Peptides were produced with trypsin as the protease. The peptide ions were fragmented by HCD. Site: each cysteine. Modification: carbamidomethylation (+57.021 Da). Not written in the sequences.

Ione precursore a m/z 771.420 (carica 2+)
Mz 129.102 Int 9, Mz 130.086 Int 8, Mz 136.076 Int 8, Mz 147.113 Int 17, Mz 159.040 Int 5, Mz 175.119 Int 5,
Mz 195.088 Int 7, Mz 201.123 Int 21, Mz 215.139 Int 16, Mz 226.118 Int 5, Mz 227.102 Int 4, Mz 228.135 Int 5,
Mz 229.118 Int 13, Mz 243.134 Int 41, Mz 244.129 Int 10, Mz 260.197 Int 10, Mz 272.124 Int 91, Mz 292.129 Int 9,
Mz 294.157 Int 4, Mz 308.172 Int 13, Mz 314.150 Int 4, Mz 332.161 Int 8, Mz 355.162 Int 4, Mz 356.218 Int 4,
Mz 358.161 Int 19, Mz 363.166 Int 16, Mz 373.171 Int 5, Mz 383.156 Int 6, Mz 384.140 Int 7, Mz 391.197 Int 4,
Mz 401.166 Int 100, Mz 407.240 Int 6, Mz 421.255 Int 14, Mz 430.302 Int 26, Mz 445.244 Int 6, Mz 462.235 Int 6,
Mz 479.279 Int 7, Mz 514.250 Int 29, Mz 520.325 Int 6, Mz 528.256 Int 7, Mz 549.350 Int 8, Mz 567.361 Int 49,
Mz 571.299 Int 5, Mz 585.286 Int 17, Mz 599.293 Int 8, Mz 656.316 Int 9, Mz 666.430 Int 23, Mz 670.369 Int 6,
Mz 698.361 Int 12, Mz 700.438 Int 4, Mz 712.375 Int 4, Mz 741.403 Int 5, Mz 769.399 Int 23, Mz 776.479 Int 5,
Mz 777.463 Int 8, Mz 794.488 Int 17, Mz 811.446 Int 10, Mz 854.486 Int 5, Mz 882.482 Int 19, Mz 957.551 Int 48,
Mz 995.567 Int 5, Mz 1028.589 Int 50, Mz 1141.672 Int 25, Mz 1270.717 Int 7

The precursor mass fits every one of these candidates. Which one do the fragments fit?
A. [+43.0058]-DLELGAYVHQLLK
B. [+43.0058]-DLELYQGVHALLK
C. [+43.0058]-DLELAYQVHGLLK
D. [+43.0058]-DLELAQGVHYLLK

C, sequence [+43.0058]-DLELAYQVHGLLK. A count of matched b and y ions gives 11 for A, 11 for B, 17 for C and 13 for D.

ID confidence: 99%
Assigned peaks: 401.166 -> b3, 272.124 -> b2, 1028.589 -> y9, 567.361 -> y5, 957.551 -> y8, 243.134 -> internal LE, 514.250 -> b4, 430.302 -> y4, 1141.672 -> y10, 666.430 -> y6, 147.113 -> y1, 794.488 -> y7, 585.286 -> b5, 215.139 -> internal LE-CO, 363.166 -> internal AYQ, 421.255 -> internal HGLL, 308.172 -> internal HGL, 698.361 -> b12^2, 260.197 -> y2, 244.129 -> a2, 129.102 -> y1-H2O, 292.129 -> internal YQ, 777.463 -> y7-NH3, 136.076 -> imm Y, 130.086 -> y1-NH3, 1270.717 -> y11, 195.088 -> internal HG, 528.256 -> internal YQVH, 479.279 -> y8^2, 462.235 -> internal AYQV, 407.240 -> internal VHGL, 383.156 -> b3-H2O, 159.040 -> b1, 373.171 -> a3, 228.135 -> internal QV, 391.197 -> internal YQV, 356.218 -> internal LEL, 294.157 -> internal VHG